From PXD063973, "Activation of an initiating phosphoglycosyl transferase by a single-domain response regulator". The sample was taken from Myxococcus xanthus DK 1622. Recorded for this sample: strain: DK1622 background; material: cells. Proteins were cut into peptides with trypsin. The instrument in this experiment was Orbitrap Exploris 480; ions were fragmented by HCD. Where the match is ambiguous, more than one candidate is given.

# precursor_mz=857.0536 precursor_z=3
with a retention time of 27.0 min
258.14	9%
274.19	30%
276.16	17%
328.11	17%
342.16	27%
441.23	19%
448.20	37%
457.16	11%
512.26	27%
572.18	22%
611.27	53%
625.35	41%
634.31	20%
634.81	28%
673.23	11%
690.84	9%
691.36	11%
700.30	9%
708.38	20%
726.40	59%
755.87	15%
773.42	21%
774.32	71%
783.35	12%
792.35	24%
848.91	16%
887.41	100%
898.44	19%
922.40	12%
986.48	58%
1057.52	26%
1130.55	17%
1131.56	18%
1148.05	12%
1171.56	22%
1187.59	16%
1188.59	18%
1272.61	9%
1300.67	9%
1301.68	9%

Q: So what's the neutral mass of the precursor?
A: It comes to 2568.139 Da, via (m/z − 1.00728) × 3.

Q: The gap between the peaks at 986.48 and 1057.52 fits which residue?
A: The two peaks differ by 71.04; this matches alanine (A), residue mass 71.04.

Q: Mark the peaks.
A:
258.14  y2-H2O
276.16  y2
328.11  internal PDD
342.16  b3
441.23  b4
448.20  y4
457.16  internal PDDE
512.26  b5
572.18  internal PDDED
611.27  y5
625.35  b6
673.23  internal PDDEDT
708.38  b7-H2O
726.40  b7
783.35  b15-H2O++
792.35  b15++
887.41  y7
922.40  y16++
986.48  y8
1057.52  y9
1171.56  y10
1272.61  y11

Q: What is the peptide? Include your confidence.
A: GHFVALTPDDEDTNAVLYYGDEK
Probability correct: 90%

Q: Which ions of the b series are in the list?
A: b3, b4, b5, b6, b7 and b15.

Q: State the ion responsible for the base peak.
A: Peak m/z 887.41 -> y7: the last 7 residues (LYYGDEK), charge 1+.